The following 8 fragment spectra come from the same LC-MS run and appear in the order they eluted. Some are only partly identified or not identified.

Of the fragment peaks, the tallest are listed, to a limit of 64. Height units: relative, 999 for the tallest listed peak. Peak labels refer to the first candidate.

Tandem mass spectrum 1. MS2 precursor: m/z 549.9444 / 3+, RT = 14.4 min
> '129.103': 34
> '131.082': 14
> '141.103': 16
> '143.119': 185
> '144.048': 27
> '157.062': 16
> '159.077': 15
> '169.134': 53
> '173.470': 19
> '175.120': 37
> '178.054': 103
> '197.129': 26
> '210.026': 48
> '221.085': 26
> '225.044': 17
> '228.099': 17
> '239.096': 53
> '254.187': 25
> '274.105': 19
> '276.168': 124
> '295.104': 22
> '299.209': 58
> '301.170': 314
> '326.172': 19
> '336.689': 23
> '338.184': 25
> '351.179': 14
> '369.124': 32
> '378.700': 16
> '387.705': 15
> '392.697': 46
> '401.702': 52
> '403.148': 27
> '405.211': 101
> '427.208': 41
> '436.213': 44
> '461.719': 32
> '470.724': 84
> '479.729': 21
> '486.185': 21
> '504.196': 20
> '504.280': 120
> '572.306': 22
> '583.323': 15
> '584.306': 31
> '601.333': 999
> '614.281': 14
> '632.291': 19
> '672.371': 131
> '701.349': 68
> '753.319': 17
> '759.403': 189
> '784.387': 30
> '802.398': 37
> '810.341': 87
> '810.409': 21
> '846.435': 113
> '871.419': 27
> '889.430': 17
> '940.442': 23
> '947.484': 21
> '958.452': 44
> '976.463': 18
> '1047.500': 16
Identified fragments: 175.120: y1 +R, 276.168: y2 +T, 405.211: y3 +E, 504.280: y4 +V, 601.333: y5 +P, 301.170: y5 2+, 672.371: y6 +A, 336.689: y6 2+, 759.403: y7 +S, 846.435: y8 +S, 947.484: y9 +T, 299.209: b2 +(cam)-LK, 572.306: b5 +SGE, 701.349: b6 +E, 351.179: b6 2+, 802.398: b7 +T, 401.702: b7 2+, 889.430: b8 +S, 976.463: b9 +S, 1047.500: b10 +A, 583.323: y5-H2O, 584.306: y5-NH3, 141.103: b2-H2O 2+, 784.387: b7-H2O, 392.697: b7-H2O 2+, 871.419: b8-H2O, 436.213: b8-H2O 2+, 958.452: b9-H2O, 479.729: b9-H2O 2+, 143.119: a1, 131.082: internal SA-CO, 159.077: internal SA, 169.134: internal PV-CO, 197.129: internal PV, 274.105: internal SGE, 326.172: internal PVE, 403.148: internal SGEE
Top candidate: (cam)-LKSGEETSSAPVETR, favoured
Neutral mass: 1646.811 Da

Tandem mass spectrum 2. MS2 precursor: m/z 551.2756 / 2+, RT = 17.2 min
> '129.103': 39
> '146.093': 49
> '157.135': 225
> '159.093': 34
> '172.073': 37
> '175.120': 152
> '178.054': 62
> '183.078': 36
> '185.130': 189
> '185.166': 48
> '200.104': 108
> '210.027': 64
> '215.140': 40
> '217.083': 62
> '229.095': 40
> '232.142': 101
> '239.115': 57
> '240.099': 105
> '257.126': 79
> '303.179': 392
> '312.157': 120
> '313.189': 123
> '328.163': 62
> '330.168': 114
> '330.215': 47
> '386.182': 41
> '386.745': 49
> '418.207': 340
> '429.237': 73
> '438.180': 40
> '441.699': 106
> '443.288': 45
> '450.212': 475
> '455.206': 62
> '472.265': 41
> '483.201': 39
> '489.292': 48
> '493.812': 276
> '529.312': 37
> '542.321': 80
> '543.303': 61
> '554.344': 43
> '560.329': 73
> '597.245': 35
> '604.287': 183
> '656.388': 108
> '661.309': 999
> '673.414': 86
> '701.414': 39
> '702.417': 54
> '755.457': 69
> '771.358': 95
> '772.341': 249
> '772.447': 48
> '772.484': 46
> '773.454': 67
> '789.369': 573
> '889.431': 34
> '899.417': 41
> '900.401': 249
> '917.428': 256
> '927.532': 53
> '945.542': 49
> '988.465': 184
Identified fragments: 175.120: y1 +R, 232.142: y2 +G, 303.179: y3 +A, 418.207: y4 +D, 604.287: y5 +W, 661.309: y6 +G, 789.369: y7 +Q, 917.428: y8 +Q, 988.465: y9 +A, 185.130: b2 +LA, 313.189: b3 +Q, 771.358: y7-H2O, 772.341: y7-NH3, 386.182: y7-H2O 2+, 899.417: y8-H2O, 900.401: y8-NH3, 450.212: y8-H2O 2+, 157.135: a2, 200.104: internal AQ, 257.126: internal QQ, 328.163: internal AQQ, 159.093: Imm-W
Top candidate: LAQQGWDAGR, secure
Modifications: none; Formula: C47H72N16O15; Calculated mass: 1100.5363 Da; Neutral mass: 1100.537 Da

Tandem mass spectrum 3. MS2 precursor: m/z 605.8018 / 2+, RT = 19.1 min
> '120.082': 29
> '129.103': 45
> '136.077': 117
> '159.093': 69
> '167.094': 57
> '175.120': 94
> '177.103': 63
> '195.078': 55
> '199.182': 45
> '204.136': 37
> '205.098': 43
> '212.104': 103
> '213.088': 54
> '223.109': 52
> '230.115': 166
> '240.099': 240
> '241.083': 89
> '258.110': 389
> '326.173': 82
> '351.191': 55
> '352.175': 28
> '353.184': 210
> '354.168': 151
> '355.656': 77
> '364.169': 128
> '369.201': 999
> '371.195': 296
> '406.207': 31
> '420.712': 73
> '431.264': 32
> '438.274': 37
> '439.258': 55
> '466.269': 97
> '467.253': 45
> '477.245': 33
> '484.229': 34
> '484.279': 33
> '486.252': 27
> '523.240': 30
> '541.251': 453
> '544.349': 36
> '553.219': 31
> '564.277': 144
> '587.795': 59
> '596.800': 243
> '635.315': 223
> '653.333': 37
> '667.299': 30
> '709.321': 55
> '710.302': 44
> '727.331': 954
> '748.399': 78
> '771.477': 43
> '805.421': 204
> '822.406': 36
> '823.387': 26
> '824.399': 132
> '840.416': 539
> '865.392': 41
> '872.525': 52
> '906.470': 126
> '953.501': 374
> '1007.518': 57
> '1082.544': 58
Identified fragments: 175.120: y1 +R, 369.201: y2 +H(cam), 484.229: y3 +D, 541.251: y4 +G, 727.331: y5 +W, 364.169: y5 2+, 840.416: y6 +I, 420.712: y6 2+, 953.501: y7 +I, 1082.544: y8 +E, 258.110: b2 +QE, 371.195: b3 +I, 484.279: b4 +I, 351.191: y2-H2O, 352.175: y2-NH3, 523.240: y4-H2O, 709.321: y5-H2O, 710.302: y5-NH3, 355.656: y5-NH3 2+, 822.406: y6-H2O, 823.387: y6-NH3, 240.099: b2-H2O, 241.083: b2-NH3, 353.184: b3-H2O, 354.168: b3-NH3, 466.269: b4-H2O, 467.253: b4-NH3, 653.333: b5-NH3, 824.399: b7-H2O, 230.115: a2, 596.800: precursor-H2O 2+, 553.219: internal WGDH(cam), 159.093: Imm-W
Top candidate: QEIIWGDH(cam)R, favoured
Neutral mass: 1209.589 Da

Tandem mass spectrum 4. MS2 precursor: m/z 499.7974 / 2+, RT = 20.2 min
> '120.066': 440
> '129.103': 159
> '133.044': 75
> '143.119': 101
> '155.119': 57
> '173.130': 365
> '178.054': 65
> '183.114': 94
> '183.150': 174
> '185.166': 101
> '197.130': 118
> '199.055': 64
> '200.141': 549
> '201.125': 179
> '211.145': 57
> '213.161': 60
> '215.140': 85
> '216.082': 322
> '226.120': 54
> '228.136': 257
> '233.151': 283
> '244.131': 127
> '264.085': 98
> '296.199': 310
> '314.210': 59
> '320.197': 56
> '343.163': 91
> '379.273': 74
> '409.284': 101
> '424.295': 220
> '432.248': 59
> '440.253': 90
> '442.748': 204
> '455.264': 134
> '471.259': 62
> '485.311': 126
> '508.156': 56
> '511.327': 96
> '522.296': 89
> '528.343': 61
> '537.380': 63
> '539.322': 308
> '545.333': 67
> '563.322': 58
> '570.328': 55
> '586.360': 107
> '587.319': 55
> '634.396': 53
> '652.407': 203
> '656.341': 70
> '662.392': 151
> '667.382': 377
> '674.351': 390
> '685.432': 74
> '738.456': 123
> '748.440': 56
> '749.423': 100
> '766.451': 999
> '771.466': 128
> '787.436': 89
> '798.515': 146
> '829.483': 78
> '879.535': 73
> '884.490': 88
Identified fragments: 120.066: y1 +T, 233.151: y2 +I, 528.343: y5 +PVV, 771.466: y7 +DK, 228.136: b2 +NL, 343.163: b3 +D, 471.259: b4 +K, 667.382: b6 +PV, 766.451: b7 +V, 879.535: b8 +I, 215.140: y2-H2O, 314.210: y3-H2O, 748.440: b7-H2O, 749.423: b7-NH3, 200.141: a2, 738.456: a7, 296.199: internal PVV, 409.284: internal PVVI, 424.295: internal KPVV, 440.253: internal DKPV
Top candidate: NLDKPVVIT, secure
Modifications: none; Formula: C45H79N11O14; Calculated mass: 997.5808 Da; Neutral mass: 997.580 Da

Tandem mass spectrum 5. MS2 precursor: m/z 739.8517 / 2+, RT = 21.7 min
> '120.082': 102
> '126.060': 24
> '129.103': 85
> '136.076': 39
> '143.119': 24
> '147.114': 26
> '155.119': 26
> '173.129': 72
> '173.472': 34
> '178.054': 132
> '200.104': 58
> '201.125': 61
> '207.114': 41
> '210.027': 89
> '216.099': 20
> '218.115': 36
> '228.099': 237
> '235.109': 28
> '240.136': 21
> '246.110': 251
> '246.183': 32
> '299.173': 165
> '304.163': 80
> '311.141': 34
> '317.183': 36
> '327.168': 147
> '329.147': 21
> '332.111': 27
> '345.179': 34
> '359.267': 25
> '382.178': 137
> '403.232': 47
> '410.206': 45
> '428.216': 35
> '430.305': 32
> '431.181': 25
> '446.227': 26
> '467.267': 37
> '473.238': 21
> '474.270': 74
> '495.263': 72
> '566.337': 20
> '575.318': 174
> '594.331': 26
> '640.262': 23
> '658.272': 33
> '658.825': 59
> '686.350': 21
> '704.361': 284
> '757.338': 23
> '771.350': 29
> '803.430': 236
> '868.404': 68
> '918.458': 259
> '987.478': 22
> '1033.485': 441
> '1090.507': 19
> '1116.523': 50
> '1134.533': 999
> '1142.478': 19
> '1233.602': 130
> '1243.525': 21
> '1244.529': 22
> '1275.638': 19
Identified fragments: 304.163: y2 +RE, 403.232: y3 +V, 474.270: y4 +A, 575.318: y5 +T, 704.361: y6 +E, 803.430: y7 +V, 918.458: y8 +D, 1033.485: y9 +D, 1134.533: y10 +T, 1233.602: y11 +V, 246.110: b3 +SGT, 345.179: b4 +V, 446.227: b5 +T, 686.350: y6-H2O, 1116.523: y10-H2O, 658.825: y12-H2O 2+, 228.099: b3-H2O, 327.168: b4-H2O, 428.216: b5-H2O, 658.272: b7-H2O, 757.338: b8-H2O, 218.115: a3, 317.183: a4, 173.129: internal TV-CO, 201.125: internal TV, 332.111: internal TDD, 431.181: internal VTDD
Top candidate: SGTVTDDVETAVRE, secure
Modifications: none; Formula: C59H99N17O27; Calculated mass: 1477.6896 Da; Neutral mass: 1477.689 Da

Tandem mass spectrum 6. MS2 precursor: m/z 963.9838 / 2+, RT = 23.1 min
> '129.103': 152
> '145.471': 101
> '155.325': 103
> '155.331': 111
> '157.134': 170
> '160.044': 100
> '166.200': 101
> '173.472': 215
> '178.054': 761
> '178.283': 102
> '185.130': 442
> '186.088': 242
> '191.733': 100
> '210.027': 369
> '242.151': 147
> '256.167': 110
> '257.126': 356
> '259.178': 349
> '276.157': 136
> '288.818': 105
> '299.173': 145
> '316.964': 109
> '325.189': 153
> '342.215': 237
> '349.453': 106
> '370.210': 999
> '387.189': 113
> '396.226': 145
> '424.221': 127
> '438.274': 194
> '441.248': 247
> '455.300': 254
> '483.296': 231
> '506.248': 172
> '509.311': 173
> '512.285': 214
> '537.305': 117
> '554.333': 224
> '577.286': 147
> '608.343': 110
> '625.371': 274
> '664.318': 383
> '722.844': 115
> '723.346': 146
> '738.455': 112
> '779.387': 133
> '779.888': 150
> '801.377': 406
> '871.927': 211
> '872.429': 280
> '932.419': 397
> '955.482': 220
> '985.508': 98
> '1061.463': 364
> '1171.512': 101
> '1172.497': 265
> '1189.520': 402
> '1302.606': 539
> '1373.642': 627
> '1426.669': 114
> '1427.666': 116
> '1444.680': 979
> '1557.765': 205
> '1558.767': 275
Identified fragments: 276.157: y2 +EK, 506.248: y4 +TE, 577.286: y5 +A, 664.318: y6 +S, 801.377: y7 +H, 932.419: y8 +M, 1061.463: y9 +E, 1189.520: y10 +Q, 1302.606: y11 +L, 1373.642: y12 +A, 1444.680: y13 +A, 722.844: y13 2+, 1557.765: y14 +I, 779.387: y14 2+, 871.927: y16 2+ +GQ, 185.130: b2 +LA, 242.151: b3 +G, 370.210: b4 +Q, 483.296: b5 +I, 554.333: b6 +A, 625.371: b7 +A, 738.455: b8 +L, 129.103: y1-H2O, 387.189: y3-H2O, 1171.512: y10-H2O, 1172.497: y10-NH3, 1426.669: y13-H2O, 1427.666: y13-NH3, 537.305: b6-NH3, 608.343: b7-NH3, 157.134: a2, 342.215: a4, 455.300: a5, 955.482: precursor-NH3 2+, 186.088: internal GQ, 256.167: internal IAA, 257.126: internal AGQ, 299.173: internal GQI, 723.346: y13 2+ iso1, 779.888: y14 2+ iso1, 872.429: y16 2+ iso1, 1558.767: y14 iso1
Top candidate: LAGQIAALQEMHSATEEK, secure
Modifications: none; Formula: C81H135N23O29S; Calculated mass: 1925.9517 Da; Neutral mass: 1925.953 Da

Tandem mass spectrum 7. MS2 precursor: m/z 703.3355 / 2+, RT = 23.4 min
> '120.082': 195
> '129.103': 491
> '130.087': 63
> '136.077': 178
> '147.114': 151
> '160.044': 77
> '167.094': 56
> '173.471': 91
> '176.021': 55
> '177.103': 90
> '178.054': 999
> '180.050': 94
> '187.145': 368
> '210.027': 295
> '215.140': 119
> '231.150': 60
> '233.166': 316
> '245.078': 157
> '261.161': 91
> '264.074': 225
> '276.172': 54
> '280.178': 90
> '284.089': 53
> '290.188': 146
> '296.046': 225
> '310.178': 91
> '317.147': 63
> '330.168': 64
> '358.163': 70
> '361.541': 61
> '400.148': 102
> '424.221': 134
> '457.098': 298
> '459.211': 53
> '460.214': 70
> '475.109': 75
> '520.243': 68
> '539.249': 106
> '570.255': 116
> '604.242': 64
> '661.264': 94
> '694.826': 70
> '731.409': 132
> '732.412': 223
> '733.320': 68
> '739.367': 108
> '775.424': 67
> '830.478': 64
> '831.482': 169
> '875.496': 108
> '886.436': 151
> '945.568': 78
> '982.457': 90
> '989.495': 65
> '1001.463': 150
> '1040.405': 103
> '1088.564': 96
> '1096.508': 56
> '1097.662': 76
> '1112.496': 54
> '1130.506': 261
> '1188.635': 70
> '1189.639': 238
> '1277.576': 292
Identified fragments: 147.114: y1 +K, 310.178: y2 +Y, 424.221: y3 +N, 539.249: y4 +D, 739.367: y6 +SL, 886.436: y7 +F, 1001.463: y8 +D, 1130.506: y9 +E, 1277.576: y10 +F, 276.172: b2 +KF, 520.243: b4 +ED, 982.457: b8, 1096.508: b9 +N, 129.103: y1-H2O, 130.087: y1-NH3, 1112.496: y9-H2O, 694.826: precursor-NH3 2+, 120.082: Imm-F, 136.077: Imm-Y
Top candidate: KFEDFSLDNYK, secure
Modifications: none; Formula: C65H92N14O21; Calculated mass: 1404.6561 Da; Neutral mass: 1404.656 Da

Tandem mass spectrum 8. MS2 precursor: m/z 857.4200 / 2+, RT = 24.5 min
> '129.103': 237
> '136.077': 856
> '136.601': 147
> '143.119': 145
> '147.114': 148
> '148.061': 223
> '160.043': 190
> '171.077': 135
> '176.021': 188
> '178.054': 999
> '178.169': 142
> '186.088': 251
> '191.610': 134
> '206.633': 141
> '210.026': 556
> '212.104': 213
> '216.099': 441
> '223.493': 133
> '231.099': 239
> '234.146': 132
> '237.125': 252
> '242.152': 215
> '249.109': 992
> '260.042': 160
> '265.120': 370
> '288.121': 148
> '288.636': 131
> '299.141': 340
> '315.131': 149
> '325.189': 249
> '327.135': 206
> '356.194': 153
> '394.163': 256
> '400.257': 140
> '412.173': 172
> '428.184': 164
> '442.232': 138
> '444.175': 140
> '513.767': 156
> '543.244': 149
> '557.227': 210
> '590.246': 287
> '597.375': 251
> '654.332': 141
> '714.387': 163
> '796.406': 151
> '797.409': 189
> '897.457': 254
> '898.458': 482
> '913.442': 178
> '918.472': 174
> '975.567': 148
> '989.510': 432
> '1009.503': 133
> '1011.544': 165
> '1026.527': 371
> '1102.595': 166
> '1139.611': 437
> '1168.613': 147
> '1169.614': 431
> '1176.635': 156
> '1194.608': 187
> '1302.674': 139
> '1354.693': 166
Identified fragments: 148.061: y1 +E, 249.109: y2 +T, 412.173: y3 +Y, 186.088: b2 +GQ, 315.131: b3 +E, 444.175: b4 +E, 543.244: b5 +V, 913.442: b8 +KNQ, 1026.527: b9 +L, 513.767: b9 2+, 1139.611: b10 +I, 1302.674: b11 +Y, 231.099: y2-H2O, 394.163: y3-H2O, 557.227: y4-H2O, 1009.503: b9-NH3, 356.194: internal NQL, 428.184: internal YYT, 136.077: Imm-Y
Top candidate: GQEEVKNQLIYYTE, secure
Modifications: none; Formula: C76H116N18O27; Calculated mass: 1712.8257 Da; Neutral mass: 1712.825 Da

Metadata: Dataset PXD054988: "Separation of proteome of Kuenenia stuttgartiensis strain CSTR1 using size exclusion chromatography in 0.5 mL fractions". The sample analysed here came from Candidatus Kuenenia stuttgartensis. Conditions of this sample: run type: fraction series; strain: CSTR1; material: cell extract; extract: size exclusion fraction F3 (0.5 mL); fraction: F3. Cleaved with trypsin. Fragmentation: HCD; instrument: Orbitrap Fusion.